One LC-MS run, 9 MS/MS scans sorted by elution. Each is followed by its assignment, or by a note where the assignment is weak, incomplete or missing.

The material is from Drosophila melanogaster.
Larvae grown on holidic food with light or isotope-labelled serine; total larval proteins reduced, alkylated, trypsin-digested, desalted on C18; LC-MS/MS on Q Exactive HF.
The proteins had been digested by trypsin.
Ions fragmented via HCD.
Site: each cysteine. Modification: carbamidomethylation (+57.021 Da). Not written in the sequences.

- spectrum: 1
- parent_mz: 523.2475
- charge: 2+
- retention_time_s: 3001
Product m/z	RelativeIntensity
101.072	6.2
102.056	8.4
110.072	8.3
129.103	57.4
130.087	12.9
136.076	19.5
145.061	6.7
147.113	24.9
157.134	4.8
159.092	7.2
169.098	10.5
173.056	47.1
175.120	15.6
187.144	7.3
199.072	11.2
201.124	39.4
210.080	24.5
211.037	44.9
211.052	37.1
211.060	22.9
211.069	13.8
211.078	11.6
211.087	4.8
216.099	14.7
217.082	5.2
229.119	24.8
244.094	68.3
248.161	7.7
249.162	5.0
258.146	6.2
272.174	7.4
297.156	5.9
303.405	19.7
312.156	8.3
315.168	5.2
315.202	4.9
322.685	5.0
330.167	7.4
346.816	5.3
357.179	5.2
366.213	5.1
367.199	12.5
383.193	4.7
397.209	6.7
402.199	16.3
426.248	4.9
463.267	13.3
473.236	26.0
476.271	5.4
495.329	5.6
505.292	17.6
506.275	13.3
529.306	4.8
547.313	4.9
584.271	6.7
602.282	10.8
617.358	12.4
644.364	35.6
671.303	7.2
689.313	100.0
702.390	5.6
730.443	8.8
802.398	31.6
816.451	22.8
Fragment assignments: 102.056 = E immonium; 129.103 = y1-H2O+; 130.087 = y1-NH3+; 145.061 = a2+; 147.113 = y1+; 173.056 = b2+; 199.072 = int SE-H2O; 201.124 = y2-NH3+; 216.099 = a3+; 217.082 = int SE; 244.094 = b3+; 297.156 = y3-H2O+; 312.156 = int ISE-H2O; 315.168 = y3+; 330.167 = int ISE; 357.179 = b4+; 402.199 = y4+; 473.236 = y5+; 584.271 = y6-H2O+; 602.282 = y6+; 671.303 = y7-H2O+; 689.313 = y7+; 802.398 = y8+
Top candidate: DGAISEASD(-h2o)AK
Reliability: 0.85
Other contenders: none of these (confidence 0.15)

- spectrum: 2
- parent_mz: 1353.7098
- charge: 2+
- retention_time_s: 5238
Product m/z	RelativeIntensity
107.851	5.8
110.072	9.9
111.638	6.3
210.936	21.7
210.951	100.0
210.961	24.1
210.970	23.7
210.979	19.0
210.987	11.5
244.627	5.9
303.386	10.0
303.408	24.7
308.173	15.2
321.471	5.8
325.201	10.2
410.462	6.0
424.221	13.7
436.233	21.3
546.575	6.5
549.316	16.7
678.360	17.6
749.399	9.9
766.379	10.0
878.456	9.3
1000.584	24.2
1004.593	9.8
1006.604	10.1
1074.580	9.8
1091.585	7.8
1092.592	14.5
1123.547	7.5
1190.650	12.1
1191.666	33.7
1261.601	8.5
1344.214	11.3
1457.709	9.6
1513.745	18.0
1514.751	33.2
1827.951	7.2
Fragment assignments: 110.072 = H immonium; 308.173 = b3+; 424.221 = y3+; 436.233 = b4+; 549.316 = b5+; 678.360 = b6+; 749.399 = b7+; 766.379 = y6+; 1091.585 = b10+; 1092.592 = b10+ isotope; 1123.547 = y9+; 1190.650 = b11+; 1513.745 = y13+; 1514.751 = y13+ isotope
Top candidate: IGHQLEAQTLVGPVHTQQNVENYK at M+3
Reliability: 0.85
Other contenders: none of these (confidence 0.15)

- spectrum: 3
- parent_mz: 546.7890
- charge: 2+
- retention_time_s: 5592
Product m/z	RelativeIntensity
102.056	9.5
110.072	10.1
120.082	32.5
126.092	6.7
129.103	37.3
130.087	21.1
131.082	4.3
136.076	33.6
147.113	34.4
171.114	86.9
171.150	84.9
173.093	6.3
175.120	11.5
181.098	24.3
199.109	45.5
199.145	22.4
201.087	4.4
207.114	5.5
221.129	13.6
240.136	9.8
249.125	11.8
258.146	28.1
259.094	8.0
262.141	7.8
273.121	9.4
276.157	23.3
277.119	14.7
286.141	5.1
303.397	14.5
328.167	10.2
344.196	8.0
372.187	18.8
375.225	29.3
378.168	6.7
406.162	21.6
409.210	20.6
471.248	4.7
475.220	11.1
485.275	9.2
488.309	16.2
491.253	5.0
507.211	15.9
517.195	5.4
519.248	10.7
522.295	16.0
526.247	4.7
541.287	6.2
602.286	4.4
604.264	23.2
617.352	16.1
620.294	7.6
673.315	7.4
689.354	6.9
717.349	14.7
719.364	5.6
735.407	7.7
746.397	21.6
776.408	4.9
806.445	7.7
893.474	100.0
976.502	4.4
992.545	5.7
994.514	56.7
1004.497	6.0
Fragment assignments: 102.056 = E immonium; 120.082 = F immonium; 129.103 = y1-H2O+; 130.087 = y1-NH3+; 147.113 = y1+; 171.114 = a2+; 181.098 = b2-H2O+; 199.109 = b2+; 221.129 = int TF-CO; 249.125 = int TF; 258.146 = y2-H2O+; 259.094 = int EE; 276.157 = y2+; 277.119 = int FE; 328.167 = b3-H2O+; 375.225 = y3+; 378.168 = int TFE; 406.162 = int FEE; 471.248 = int EEIV; 475.220 = b4+; 488.309 = y4+; 507.211 = int TFEE; 519.248 = int FEEI; 604.264 = b5+; 617.352 = y5+; 689.354 = a6+; 717.349 = b6+; 746.397 = y6+; 893.474 = y7+; 976.502 = y8-H2O+; 994.514 = y8+
Top candidate: PTFEEIVEK at M+1
Reliability: 0.99

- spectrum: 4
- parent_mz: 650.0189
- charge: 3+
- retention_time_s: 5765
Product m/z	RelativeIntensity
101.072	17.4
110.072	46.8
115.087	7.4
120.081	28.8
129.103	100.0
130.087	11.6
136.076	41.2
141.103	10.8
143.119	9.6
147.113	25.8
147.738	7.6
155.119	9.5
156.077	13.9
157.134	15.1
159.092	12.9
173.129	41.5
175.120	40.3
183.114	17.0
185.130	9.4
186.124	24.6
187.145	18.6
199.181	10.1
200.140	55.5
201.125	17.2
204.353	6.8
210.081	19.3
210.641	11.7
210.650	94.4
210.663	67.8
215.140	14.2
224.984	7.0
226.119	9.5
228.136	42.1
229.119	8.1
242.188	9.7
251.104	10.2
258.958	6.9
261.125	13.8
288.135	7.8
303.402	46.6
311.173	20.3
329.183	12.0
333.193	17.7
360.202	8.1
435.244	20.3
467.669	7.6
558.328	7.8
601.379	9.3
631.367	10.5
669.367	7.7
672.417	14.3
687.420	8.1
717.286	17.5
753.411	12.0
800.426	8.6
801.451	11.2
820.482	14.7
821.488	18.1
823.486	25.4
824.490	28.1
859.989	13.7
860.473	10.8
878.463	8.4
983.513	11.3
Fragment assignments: 101.072 = Q immonium; 136.076 = Y immonium; 141.103 = b3-H2O++; 175.120 = y1+; 186.124 = b2+; 360.202 = y3+; 601.379 = y5+; 672.417 = y6+; 801.451 = y7+; 878.463 = b16-NH3++; 983.513 = b9+
Top candidate: GKIVNQDDLYEALKANR at M+1
Reliability: 0.75
Other contenders: none of these (confidence 0.25)

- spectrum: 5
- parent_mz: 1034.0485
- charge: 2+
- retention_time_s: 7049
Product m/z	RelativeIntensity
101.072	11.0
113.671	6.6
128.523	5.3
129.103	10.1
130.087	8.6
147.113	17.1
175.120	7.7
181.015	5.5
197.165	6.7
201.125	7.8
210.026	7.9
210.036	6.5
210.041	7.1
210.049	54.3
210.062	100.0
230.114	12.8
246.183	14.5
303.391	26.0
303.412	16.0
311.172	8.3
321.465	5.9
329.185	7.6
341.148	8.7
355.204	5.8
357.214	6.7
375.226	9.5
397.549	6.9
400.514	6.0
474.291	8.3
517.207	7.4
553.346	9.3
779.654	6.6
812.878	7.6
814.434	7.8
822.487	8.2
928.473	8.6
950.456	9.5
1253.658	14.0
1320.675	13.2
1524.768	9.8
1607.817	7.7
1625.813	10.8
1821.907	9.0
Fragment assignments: -
Top candidate: unassigned

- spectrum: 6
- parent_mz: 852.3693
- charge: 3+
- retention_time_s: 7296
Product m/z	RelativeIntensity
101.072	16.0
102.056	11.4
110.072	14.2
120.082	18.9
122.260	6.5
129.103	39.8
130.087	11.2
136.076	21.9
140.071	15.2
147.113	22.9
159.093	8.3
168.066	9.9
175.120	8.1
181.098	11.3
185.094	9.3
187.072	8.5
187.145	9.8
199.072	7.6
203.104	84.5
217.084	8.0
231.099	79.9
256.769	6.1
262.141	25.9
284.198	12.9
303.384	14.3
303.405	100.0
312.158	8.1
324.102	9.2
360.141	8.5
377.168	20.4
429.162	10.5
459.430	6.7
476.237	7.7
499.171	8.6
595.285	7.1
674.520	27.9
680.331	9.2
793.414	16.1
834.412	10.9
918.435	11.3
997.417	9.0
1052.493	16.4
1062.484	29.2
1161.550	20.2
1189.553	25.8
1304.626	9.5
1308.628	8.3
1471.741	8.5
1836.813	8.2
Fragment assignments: 102.056 = E immonium; 110.072 = H immonium; 120.082 = F immonium; 129.103 = y1-H2O+; 130.087 = y1-NH3+; 147.113 = y1+; 159.093 = W immonium; 199.072 = int ES-H2O; 203.104 = a2+; 217.084 = int ES; 231.099 = b2+; 262.141 = y2+; 312.158 = y5++; 360.141 = b3+; 377.168 = y3+; 429.162 = b4-H2O+; 476.237 = y4+; 595.285 = y11++; 680.331 = y6+; 793.414 = y7+; 997.417 = y17++; 1052.493 = y10+; 1189.553 = y11+
Top candidate: TEESLDDDCWLHSGDLGFVDDK at M+2
Reliability: 0.99

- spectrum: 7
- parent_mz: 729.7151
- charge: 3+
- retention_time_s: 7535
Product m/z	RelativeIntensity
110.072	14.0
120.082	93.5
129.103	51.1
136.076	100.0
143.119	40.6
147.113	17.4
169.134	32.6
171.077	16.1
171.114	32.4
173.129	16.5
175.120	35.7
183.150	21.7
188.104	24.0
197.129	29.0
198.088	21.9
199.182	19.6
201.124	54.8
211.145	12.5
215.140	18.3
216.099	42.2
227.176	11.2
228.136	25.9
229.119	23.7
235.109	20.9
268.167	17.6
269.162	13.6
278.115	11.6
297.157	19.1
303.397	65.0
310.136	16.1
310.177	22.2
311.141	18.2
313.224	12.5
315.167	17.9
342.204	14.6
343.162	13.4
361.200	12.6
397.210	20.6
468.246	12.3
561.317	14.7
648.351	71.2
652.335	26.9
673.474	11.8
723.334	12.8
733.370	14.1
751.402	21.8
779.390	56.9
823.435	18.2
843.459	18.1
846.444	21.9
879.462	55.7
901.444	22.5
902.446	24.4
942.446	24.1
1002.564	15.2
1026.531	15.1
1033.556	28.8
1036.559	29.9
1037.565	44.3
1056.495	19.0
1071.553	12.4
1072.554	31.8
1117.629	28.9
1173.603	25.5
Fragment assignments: 120.082 = F immonium; 129.103 = y1-H2O+; 136.076 = Y immonium; 147.113 = y1+; 188.104 = a2+; 198.088 = b2-H2O+; 216.099 = b2+; 228.136 = int GAV; 297.157 = b3-H2O+; 310.177 = y2+; 315.167 = b3+; 343.162 = int DLN; 652.335 = y5+; 751.402 = y6+; 879.462 = y8+; 1026.531 = y9+
Top candidate: NTVFLKDLNDFGAVNEVYK at M+1
Reliability: 0.98

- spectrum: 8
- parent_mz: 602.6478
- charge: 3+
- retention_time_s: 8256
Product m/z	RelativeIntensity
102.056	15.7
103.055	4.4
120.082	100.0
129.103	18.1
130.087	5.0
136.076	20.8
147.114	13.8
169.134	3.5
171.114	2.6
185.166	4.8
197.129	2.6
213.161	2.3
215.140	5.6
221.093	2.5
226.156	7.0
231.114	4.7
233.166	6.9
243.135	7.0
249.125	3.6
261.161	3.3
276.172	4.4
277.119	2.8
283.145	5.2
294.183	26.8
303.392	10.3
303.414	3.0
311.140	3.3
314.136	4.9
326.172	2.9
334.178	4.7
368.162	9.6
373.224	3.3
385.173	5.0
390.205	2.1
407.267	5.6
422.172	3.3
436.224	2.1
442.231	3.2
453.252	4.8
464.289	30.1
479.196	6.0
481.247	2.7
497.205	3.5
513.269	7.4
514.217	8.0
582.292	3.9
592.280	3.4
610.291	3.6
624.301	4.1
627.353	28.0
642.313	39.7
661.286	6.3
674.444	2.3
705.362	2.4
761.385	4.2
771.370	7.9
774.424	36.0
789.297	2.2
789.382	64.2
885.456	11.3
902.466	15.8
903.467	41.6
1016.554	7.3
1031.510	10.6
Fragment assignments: 102.056 = E immonium; 120.082 = F immonium; 129.103 = y1-H2O+; 130.087 = y1-NH3+; 136.076 = Y immonium; 147.114 = y1+; 171.114 = int GL; 215.140 = int LE-CO; 221.093 = int YG; 226.156 = b2+; 233.166 = int FL-CO; 243.135 = int LE; 249.125 = int EF-CO; 261.161 = int FL; 276.172 = y2-H2O+; 277.119 = int EF; 283.145 = int FY-CO; 294.183 = y2+; 311.140 = int FY; 314.136 = int PTD; 334.178 = int YGL; 368.162 = int FYG; 385.173 = int PTDA; 390.205 = int EFL; 407.267 = y3+; 442.231 = b4+; 464.289 = y4+; 481.247 = int FYGL; 497.205 = int EFYG; 513.269 = b5+; 514.217 = int PTDAE; 624.301 = b6-H2O+; 627.353 = y5+; 642.313 = b6+; 661.286 = int PTDAEF; 761.385 = a7+; 771.370 = b7-H2O+; 774.424 = y6+; 789.382 = b7+; 885.456 = y7-H2O+; 902.466 = b8+; 903.467 = y7+; 1016.554 = y8+; 1031.510 = b9+
Top candidate: KPTDAEFLEFYGLFK at M+1
Reliability: 0.99

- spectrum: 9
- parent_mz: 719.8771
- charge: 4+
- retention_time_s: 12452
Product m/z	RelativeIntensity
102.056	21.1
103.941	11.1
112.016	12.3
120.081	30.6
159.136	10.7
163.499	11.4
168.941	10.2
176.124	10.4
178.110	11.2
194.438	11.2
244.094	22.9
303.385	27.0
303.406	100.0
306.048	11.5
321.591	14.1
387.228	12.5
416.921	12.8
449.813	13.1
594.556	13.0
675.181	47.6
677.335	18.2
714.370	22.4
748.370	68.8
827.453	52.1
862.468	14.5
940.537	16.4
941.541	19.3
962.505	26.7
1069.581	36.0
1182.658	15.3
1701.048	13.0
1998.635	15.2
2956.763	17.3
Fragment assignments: 102.056 = E immonium; 120.081 = F immonium; 677.335 = y6+; 714.370 = b6+; 748.370 = y7+; 827.453 = b7+; 940.537 = b8+; 941.541 = b8+ isotope; 962.505 = y9+; 1069.581 = b9+; 1182.658 = b10+
Top candidate: KLEDIDLIEINEAFAAQTLACADALK at M+1
Reliability: 0.80
Other contenders: KLEDIDLIEIN(deam)EAFAAQTLACADALK (confidence 0.05); none of these (confidence 0.15)